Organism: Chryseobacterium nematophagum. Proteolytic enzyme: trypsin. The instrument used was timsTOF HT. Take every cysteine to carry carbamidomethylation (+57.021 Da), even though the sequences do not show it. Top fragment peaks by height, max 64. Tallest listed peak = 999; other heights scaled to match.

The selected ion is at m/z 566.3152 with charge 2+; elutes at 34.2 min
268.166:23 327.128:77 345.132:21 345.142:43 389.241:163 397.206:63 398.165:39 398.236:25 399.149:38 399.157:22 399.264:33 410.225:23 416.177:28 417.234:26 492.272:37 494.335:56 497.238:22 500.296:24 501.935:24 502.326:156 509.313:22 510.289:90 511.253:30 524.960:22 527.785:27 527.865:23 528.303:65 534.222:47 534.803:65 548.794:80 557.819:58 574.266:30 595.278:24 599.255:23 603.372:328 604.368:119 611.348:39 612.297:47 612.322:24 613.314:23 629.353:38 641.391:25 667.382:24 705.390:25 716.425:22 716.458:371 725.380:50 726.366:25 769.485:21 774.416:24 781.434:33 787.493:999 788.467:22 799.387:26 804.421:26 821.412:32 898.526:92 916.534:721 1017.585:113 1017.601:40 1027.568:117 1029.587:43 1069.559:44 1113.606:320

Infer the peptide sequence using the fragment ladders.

A neutral mass of 1130.616 Da follows from the precursor at m/z 566.3152 with charge 2+.

y series, C-terminal residue first, counted from water plus a proton (19.018):
y? 389.241: +370.223 = unidentified residues
y? 502.326: +113.085 = L/I
y? 603.372: +101.046 = T
y? 716.458: +113.086 = L/I
y? 787.493: +71.035 = A
y? 916.534: +129.041 = E
y? 1017.585: +101.051 = T
Remainder from the last y ion to MH+: 114.04 = N

b ladder (N-terminus first), start = proton (1.007):
b? 345.142: +344.135 = unidentified residues
b? 416.177: +71.035 = A

What the steps support is NTEALTL(370.223 Da); they leave the rest open. Any L could be I.

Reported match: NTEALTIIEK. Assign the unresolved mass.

Gap 370.223 -> IEK (370.222)
The peptide's calculated mass is 1130.618 Da.

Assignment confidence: very high
Peak identities: 787.493 -> y7; 916.534 -> y8; 716.458 -> y6; 603.372 -> y5; 389.241 -> y3; 502.326 -> y4; 1017.585 -> y9; 898.526 -> y8-H2O; 327.128 -> b3-H2O; 725.380 -> b7-H2O; 612.297 -> b6-H2O; 345.142 -> b3; 398.165 -> b4-H2O; 399.149 -> b4-NH3; 399.264 -> int ALTI; 511.253 -> b5-H2O; 416.177 -> b4; 726.366 -> b7-NH3; 500.296 -> y9-H2O^2; 769.485 -> y7-H2O